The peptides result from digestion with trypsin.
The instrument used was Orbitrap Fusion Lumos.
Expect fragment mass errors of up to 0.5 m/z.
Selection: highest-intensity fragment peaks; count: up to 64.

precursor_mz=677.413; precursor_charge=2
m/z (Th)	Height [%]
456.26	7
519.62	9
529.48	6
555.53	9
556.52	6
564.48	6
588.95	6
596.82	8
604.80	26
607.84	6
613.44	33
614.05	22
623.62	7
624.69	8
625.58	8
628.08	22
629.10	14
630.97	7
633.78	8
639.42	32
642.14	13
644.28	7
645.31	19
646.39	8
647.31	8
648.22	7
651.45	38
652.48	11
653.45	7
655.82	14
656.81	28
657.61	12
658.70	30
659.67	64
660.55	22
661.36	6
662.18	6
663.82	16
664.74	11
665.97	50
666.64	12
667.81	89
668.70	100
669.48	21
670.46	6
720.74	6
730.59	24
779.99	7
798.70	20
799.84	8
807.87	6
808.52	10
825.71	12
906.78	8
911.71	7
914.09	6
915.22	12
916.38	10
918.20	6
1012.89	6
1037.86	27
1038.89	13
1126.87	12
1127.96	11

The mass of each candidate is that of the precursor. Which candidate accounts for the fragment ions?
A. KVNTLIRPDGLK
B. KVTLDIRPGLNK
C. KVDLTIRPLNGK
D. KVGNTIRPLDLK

Choose A, KVNTLIRPDGLK.

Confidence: 99%
Fragment matches: 519.62 = b9++ | 529.48 = y5 | 613.44 = y11++ | 668.70 = parent-H2O++ | 798.70 = y7 | 799.84 = y7 13C | 825.71 = b7 | 911.71 = y8 | 1012.89 = y9 | 1037.86 = b9 | 1038.89 = b9 13C | 1126.87 = y10